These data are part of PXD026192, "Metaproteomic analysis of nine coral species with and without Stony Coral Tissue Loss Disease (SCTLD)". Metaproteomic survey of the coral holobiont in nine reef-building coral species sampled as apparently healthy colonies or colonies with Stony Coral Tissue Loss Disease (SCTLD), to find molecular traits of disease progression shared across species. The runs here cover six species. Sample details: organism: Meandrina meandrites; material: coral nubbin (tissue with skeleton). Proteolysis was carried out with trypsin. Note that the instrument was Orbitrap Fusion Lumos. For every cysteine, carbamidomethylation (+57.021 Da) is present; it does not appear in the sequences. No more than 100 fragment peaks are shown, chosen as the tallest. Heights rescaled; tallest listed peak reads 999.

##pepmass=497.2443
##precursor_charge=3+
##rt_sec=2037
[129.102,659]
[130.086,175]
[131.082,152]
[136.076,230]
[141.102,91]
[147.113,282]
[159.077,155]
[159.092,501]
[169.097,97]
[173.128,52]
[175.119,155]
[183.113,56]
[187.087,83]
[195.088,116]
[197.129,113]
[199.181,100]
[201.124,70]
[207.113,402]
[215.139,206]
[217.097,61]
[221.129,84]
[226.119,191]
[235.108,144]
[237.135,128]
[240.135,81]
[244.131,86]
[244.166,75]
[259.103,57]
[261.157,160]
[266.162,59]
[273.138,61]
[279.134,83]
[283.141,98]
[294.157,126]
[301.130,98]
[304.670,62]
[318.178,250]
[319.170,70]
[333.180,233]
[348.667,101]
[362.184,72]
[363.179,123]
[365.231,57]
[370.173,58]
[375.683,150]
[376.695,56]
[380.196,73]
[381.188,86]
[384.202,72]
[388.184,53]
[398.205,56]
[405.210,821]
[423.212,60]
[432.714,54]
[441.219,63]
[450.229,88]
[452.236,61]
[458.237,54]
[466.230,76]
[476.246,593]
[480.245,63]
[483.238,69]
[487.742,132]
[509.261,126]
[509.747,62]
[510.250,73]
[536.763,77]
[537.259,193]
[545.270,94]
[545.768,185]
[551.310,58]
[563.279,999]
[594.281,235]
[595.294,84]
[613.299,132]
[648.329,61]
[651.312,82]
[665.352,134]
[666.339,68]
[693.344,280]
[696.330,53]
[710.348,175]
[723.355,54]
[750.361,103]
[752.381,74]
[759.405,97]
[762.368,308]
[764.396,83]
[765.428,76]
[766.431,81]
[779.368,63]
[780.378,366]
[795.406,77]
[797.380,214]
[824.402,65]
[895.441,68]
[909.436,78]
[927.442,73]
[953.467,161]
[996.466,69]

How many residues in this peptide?
15 residues long.

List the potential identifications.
{"GGWVHGVSFSASGNK": "99%"}

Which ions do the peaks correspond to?
y1-H2O (129.102); y1-NH3 (130.086); y2++ (131.082); y1 (147.113); int(SA) (159.077); immonium W (159.092); int(HG) (195.088); int(SF-CO) (207.113); int(SF-H2O) (217.097); int(SF) (235.108); int(VH) (237.135); y2-NH3 (244.131); int(SGN) (259.103); y2 (261.157); a3 (273.138); int(VHG) (294.157); b3 (301.130); y3 (318.178); int(HGVS) (381.188); y4-NH3 (388.184); y4 (405.210); int(WVH) (423.212); y5-H2O (458.237); y5 (476.246); a5 (509.261); y11-H2O++ (536.763); b5 (537.259); y6-H2O (545.270); y11++ (545.768); y6 (563.279); b6 (594.281); a7 (665.352); b7 (693.344); y7 (710.348); a8 (752.381); b8-H2O (762.368); y8-H2O (779.368); b8 (780.378); y8 (797.380); b9-H2O (909.436); b9 (927.442); y10 (953.467); b10-H2O (996.466)